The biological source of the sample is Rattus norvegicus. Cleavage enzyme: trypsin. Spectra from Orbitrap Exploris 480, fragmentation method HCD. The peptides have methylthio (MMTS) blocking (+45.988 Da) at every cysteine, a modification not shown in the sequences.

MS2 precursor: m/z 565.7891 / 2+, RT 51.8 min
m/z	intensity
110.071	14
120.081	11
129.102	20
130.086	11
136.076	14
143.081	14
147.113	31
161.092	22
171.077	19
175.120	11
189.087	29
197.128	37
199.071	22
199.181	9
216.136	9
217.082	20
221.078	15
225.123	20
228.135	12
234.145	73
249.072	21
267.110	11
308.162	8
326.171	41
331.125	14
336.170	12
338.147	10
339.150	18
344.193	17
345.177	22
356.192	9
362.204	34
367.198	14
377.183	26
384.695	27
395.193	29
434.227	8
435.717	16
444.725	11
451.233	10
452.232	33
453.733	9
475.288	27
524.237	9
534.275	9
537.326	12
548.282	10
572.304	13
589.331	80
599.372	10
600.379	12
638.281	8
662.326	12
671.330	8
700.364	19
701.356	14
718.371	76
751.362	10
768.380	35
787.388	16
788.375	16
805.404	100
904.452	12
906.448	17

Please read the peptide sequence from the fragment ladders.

Taking the precursor at m/z 565.7891 with its charge of 2+, we get a neutral mass of 1129.564 Da.

The y ladder begins at 19.018 (water plus a proton) and is read from the C-terminus:
y1 147.113: +128.095 = K
y2 234.145: +87.032 = S
y3 362.204: +128.059 = Q
y4 475.288: +113.084 = L/I
y5 589.331: +114.043 = N
y6 718.371: +129.040 = E
y7 805.404: +87.033 = S
y8 906.448: +101.044 = T
From the final y ion to the full peptide (MH+): 224.12 = an unread stretch

b series, read from the N-terminus, starting from a proton (1.007):
b 225.123: +224.116 = an unread stretch
b 326.171: +101.048 = T

Putting the steps together: [224.116]TSENLQSK. This is not a full sequence. Leu and Ile weigh the same, so both are written L.

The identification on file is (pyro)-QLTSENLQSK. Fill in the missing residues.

(pyro)-QL weighs 224.116, for the gap of 224.116.
Peptide mass: 1129.562 Da (calculated).

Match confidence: very high
Peaks accounted for:
  129.102 y1-18
  130.086 y1-17
  147.113 y1
  161.092 internal TS-28
  171.077 internal TS-18
  189.087 internal TS
  197.128 a2
  199.071 internal SE-18
  216.136 y2-18
  217.082 internal SE
  225.123 b2
  228.135 internal NL
  234.145 y2
  308.162 b3-18
  326.171 b3
  331.125 internal SEN
  344.193 y3-18
  345.177 y3-17
  356.192 internal NLQ
  362.204 y3
  395.193 b4-18
  444.725 y8-18^2
  453.733 y8^2
  475.288 y4
  524.237 b5-18
  572.304 y5-17
  589.331 y5
  638.281 b6-18
  700.364 y6-18
  718.371 y6
  751.362 b7-18
  787.388 y7-18
  788.375 y7-17
  805.404 y7
  906.448 y8